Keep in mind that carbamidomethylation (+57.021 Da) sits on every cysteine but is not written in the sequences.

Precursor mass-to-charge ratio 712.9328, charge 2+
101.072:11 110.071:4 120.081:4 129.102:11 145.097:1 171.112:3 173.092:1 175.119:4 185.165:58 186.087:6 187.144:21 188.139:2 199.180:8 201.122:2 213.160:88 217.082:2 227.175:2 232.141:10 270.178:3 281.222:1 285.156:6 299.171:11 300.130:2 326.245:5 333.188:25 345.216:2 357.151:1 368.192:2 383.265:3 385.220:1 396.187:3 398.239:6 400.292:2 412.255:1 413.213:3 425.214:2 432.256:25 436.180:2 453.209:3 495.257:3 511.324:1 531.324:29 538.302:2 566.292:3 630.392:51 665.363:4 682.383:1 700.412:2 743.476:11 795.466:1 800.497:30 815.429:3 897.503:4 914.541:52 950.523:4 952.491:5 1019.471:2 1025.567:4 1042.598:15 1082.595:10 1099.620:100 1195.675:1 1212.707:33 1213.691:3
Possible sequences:
* VLIGQNGIVVVTGR 0.99
PTMs: none
Molecular formula: C63H113N19O18
Calculated monoisotopic mass: 1423.8511 Da
Precursor mass error: -0.0 ppm
Share of listed intensity explained: 86%
Backbone bonds with an ion: 12 of 13
Species: Nitrososphaera viennensis
Precursor neutral mass: 1423.851 Da
Order taken from the database: V1-L2
Ion assignments: immonium Q at 101.072 | internal IG at 171.112 | y1 at 175.119 | a2 at 185.165 | internal GQ at 186.087 | internal LI-CO at 199.180 | internal VT at 201.122 | b2 at 213.160 | internal LI at 227.175 | y2 at 232.141 | internal NGI at 285.156 | internal IGQ at 299.171 | internal GQN at 300.130 | b3 at 326.245 | y3 at 333.188 | internal GQNG at 357.151 | b4 at 383.265 | internal LIGQ at 412.255 | internal IGQN at 413.213 | y4 at 432.256 | b5 at 511.324 | y5 at 531.324 | y6 at 630.392 | b7-NH3 at 665.363 | b7 at 682.383 | y7 at 743.476 | b8 at 795.466 | y8 at 800.497 | y9 at 914.541 | y10-NH3 at 1025.567 | y10 at 1042.598 | y11-NH3 at 1082.595 | y11 at 1099.620 | y12-NH3 at 1195.675 | y12 at 1212.707

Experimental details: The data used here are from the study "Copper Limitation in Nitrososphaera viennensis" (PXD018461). Taxonomy: Nitrososphaera viennensis EN76. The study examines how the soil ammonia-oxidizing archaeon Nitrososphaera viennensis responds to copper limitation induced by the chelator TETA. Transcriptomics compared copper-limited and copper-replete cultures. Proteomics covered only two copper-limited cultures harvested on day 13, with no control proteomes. Experimental condition: strain: EN76; material: cells; treatment: copper limitation (TETA chelator); time: 13 days; extract: TRIzol protein extract. Peptides were produced with trypsin as the protease. The spectra were recorded on Q Exactive Plus. These are deconvoluted peaks, so an ion of higher charge, the precursor included, can appear at its 1+ m/z.